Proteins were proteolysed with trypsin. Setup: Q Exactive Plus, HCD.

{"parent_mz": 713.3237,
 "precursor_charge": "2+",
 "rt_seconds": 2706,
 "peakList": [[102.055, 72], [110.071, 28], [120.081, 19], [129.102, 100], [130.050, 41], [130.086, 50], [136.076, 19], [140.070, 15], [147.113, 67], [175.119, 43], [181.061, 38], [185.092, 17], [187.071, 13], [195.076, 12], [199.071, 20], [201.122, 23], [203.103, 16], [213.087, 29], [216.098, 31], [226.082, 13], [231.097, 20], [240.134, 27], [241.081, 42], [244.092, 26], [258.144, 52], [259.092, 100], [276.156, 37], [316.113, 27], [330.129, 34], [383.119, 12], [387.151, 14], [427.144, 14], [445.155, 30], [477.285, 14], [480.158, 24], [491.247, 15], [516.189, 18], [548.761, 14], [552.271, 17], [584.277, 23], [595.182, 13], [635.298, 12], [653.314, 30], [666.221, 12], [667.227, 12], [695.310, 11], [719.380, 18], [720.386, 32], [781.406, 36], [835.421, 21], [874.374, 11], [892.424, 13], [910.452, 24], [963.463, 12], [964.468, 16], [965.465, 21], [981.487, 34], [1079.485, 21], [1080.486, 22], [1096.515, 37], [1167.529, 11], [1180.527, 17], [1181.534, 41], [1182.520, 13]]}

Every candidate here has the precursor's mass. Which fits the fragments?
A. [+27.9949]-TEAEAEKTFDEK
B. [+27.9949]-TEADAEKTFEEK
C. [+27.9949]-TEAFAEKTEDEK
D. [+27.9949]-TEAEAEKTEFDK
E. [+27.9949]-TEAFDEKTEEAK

B; [+27.9949]-TEADAEKTFEEK.

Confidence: high, 90%
Fragment matches:
* 147.113 = y1 +K
* 276.156 = y2 +E
* 552.271 = y4 +FE
* 653.314 = y5 +T
* 781.406 = y6 +K
* 910.452 = y7 +E
* 981.487 = y8 +A
* 491.247 = y8 2+
* 1096.515 = y9 +D
* 548.761 = y9 2+
* 584.277 = y10 2+ +A
* 130.050 = b1 +[+27.9949]-T
* 259.092 = b2 +E
* 330.129 = b3 +A
* 445.155 = b4 +D
* 516.189 = b5 +A
* 874.374 = b8 +EKT
* 129.102 = y1-H2O
* 130.086 = y1-NH3
* 258.144 = y2-H2O
* 635.298 = y5-H2O
* 964.468 = y8-NH3
* 1079.485 = y9-NH3
* 241.081 = b2-H2O
* 427.144 = b4-H2O
* 102.055 = a1
* 231.097 = a2
* 187.071 = internal AD
* 316.113 = internal EAD
* 387.151 = internal EADA
* 120.081 = F immonium
* 1080.486 = y9-NH3 M+1